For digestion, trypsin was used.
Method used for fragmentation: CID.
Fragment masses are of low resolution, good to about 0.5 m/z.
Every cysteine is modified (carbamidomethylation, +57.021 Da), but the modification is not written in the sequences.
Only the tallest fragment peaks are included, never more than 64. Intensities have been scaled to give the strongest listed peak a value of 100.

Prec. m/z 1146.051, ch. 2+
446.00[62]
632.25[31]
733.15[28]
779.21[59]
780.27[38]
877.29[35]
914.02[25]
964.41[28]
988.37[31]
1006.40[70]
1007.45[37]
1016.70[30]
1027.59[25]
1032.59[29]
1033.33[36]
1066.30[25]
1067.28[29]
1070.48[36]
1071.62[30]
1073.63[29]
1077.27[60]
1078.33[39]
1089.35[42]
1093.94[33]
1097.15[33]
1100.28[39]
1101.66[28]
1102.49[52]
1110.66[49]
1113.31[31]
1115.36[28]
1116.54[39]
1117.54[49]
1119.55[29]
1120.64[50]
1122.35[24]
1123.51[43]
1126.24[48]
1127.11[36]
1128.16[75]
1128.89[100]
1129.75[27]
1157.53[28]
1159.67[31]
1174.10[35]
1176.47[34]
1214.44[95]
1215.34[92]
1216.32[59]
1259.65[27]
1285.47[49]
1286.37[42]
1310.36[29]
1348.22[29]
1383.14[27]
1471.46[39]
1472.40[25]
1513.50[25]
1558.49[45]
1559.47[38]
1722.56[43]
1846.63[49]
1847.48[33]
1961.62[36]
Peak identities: 446.00 y4; 632.25 y5 +W; 779.21 y6 +F; 1070.48 y8 +YQ; 1157.53 y9 +S; 1214.44 y10 +G; 1285.47 y11 +A; 1471.46 y13 +GE; 1558.49 y14 +S; 1033.33 y18(2+); 1089.35 y19(2+) +I; 733.15 b6; 877.29 b8 +SG; 1006.40 b9 +E; 1077.27 b10 +A; 988.37 b9-H2O; 780.27 y6 isotope; 1007.45 b9 isotope; 1071.62 y8 isotope; 1078.33 b10 isotope; 1215.34 y10 isotope; 1286.37 y11 isotope; 1472.40 y13 isotope; 1559.47 y14 isotope
Hits:
1. LITELYSGEAGSYQFWDPSK (99%)
Formula: C106H151N23O34
Monoisotopic mass: 2290.0794 Da
Share of listed intensity explained: 42%
Cleavages seen: 12 of 19
Measured neutral mass: 2290.087 Da
Order not shown by the fragments: T3-Y6, Y13-Q14, D17-K20